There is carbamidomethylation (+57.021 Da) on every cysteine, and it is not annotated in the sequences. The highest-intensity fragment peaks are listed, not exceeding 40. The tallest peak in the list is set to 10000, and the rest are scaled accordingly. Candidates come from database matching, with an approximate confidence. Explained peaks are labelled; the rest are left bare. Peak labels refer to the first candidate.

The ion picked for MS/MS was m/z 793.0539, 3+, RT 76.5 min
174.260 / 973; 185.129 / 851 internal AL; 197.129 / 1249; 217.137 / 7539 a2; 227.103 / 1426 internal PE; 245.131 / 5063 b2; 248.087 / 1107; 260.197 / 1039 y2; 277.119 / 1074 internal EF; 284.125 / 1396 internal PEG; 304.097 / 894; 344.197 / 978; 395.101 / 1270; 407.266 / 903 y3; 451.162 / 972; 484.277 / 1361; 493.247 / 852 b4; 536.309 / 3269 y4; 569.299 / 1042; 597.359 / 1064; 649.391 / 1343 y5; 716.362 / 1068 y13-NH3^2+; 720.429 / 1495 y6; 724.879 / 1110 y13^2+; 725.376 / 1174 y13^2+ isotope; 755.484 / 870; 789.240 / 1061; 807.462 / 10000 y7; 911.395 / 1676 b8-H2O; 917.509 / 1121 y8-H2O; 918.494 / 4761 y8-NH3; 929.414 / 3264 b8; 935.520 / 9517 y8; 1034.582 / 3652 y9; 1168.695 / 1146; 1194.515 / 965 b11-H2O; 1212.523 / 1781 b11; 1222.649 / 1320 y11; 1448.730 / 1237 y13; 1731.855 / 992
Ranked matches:
* MLFTYGDTPEGMVQSALEFIK, probability 0.99
Error: +0.7 ppm
Matched intensity: 82%
Cleavages seen: 13 of 20
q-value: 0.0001
Protein match: 4-hydroxy-3-methylbut-2-en-1-yl diphosphate synthase (ferredoxin) (ispG, P73672)
Location: 183-203
Organism: Synechocystis sp.

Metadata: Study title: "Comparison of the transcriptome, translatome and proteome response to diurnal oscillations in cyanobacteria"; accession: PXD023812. Origin (species): Synechocystis sp. PCC 6803 substr. GT-I. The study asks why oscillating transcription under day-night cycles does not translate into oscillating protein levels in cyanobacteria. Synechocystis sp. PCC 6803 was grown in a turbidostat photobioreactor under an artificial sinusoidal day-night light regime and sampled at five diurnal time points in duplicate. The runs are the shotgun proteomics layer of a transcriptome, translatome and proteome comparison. The sample: strain: PCC 6803 substrain GT-I; material: cells; medium: BG-11; setting: turbidostat photobioreactor, artificial day-night light regime, 7% CO2. Digestion of the proteins employed trypsin. Peptides were fragmented with HCD and the spectra were recorded on Q Exactive HF.